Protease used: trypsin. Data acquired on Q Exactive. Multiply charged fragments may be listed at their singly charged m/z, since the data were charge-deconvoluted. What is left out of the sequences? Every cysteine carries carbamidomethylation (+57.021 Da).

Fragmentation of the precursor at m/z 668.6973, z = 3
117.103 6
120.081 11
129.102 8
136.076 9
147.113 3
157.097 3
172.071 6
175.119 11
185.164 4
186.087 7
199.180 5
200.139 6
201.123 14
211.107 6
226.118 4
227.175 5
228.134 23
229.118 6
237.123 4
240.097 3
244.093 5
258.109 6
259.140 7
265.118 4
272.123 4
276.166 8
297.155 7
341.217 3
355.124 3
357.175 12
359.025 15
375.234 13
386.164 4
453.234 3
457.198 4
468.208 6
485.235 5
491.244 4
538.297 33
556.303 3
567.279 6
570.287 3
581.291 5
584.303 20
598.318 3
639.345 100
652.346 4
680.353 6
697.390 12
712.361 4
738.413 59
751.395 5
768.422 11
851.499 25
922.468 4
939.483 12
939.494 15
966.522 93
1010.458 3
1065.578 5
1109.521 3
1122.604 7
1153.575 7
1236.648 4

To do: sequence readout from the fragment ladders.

Converting the precursor at m/z 668.6973 (3+) to neutral mass gives 2003.070 Da.

y ions read from the C-terminal end; the starting point is water plus a proton (19.018):
y1 175.119: +156.101 = R
y2 276.166: +101.047 = T
y3 375.234: +99.068 = V
y4 538.297: +163.063 = Y
y5 639.345: +101.048 = T
y6 738.413: +99.068 = V
y7 851.499: +113.086 = L/I
y8 966.522: +115.023 = D
y? 1122.604: +156.082 = possibly R, or G + V
y? 1236.648: +114.044 = N
The gap from the last y ion to the whole peptide (MH+) is 767.43, which corresponds to a gap that this step does not resolve

Here is the b series, read from the N-terminus and starting from a proton (1.007):
b2 228.134: +227.127 = possibly A + R, or L/I + N, or Q + V
b3 357.175: +129.041 = E
b5 584.303: +227.128 = possibly A + R, or L/I + N, or Q + V
b6 697.390: +113.087 = L/I
b7 768.422: +71.032 = A
b9 939.494: +171.072 = possibly G + N
b11 1153.575: +214.081 = possibly D + V

Given the precursor mass, the b ion at 939.494 and the y ion at 1122.604 break bonds that are 57.01 apart: G
Given the precursor mass, the b ion at 939.494 and the y ion at 966.522 break bonds that are 99.07 apart: V

From these steps alone: {227.127}E{227.128}LANGVDLVTYVTR. Each L may be isoleucine.

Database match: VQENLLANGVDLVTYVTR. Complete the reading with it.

The gap of 227.127 is VQ, calculated 227.127.
The gap of 227.128 is NL, calculated 227.127.
The whole peptide comes to 2003.069 Da, against 2003.070 measured.

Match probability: 0.99
Ion assignments: y1 +R (175.119), y2 +T (276.166), y3 +V (375.234), y4 +Y (538.297), y5 +T (639.345), y6 +V (738.413), y7 +L (851.499), y8 +D (966.522), y10 +GV (1122.604), y11 +N (1236.648), b2 +VQ (228.134), b3 +E (357.175), b5 +NL (584.303), b6 +L (697.390), b7 +A (768.422), b9 +NG (939.494), b11 +VD (1153.575), y2-17 (259.140), b2-17 (211.107), b5-17 (567.279), b6-17 (680.353), b7-17 (751.395), b9-17 (922.468), a2 (200.139), internal GV-28 (129.102), internal GV (157.097), internal NG (172.071), internal AN (186.087), internal LL-28 (199.180), internal VT (201.123), internal LL (227.175), internal DL (229.118), internal TY-28 (237.123), internal QE-18 (240.097), internal EN (244.093), internal QE (258.109), internal TY (265.118), internal GVD (272.123), internal NLL (341.217), internal NGVD (386.164), internal QENL (485.235), immonium Y (136.076)